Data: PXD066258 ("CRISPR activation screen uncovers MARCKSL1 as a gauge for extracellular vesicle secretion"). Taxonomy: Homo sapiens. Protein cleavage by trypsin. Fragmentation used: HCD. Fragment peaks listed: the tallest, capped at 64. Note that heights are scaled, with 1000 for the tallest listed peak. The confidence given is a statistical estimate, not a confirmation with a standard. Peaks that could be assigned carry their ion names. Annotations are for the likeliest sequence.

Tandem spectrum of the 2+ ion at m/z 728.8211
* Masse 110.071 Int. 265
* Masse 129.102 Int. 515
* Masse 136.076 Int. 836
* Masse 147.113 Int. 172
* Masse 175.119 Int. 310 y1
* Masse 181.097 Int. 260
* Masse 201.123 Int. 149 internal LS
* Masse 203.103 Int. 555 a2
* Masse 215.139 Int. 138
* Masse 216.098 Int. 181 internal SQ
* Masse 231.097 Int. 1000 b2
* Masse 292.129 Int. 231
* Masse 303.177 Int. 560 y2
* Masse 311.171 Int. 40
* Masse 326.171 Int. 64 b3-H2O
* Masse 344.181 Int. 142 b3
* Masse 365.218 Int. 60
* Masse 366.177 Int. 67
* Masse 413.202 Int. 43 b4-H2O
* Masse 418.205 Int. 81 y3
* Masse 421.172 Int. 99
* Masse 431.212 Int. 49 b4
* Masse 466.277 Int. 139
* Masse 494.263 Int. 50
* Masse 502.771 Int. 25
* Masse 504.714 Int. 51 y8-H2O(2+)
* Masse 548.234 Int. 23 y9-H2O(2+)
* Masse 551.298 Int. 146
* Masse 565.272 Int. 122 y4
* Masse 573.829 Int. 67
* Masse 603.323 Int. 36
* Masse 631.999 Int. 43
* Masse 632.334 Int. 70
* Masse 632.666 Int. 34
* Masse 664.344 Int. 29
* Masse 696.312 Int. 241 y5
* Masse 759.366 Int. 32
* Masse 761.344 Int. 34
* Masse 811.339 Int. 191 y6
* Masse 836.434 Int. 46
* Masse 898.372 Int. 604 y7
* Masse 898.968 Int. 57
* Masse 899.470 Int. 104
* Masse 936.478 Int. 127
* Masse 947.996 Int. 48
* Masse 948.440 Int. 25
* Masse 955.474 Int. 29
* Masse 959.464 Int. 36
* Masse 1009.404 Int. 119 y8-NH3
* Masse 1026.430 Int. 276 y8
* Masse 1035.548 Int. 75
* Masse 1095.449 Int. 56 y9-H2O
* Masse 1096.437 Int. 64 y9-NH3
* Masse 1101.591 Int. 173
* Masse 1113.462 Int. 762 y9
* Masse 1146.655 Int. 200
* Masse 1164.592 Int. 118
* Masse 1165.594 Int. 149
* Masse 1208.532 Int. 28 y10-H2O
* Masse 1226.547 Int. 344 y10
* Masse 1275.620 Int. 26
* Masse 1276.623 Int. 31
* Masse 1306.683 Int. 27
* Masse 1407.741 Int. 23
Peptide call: TELSQSDMFDQR
Confidence: secure
PTMs: none
Theoretical neutral mass: 1455.6300 Da
Explained intensity: 56%
Bond coverage: 10 of 11
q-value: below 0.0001
From protein: Eukaryotic peptide chain release factor subunit 1 (ETF1, P62495)
Protein positions: 234-245
Precursor neutral mass: 1455.628 Da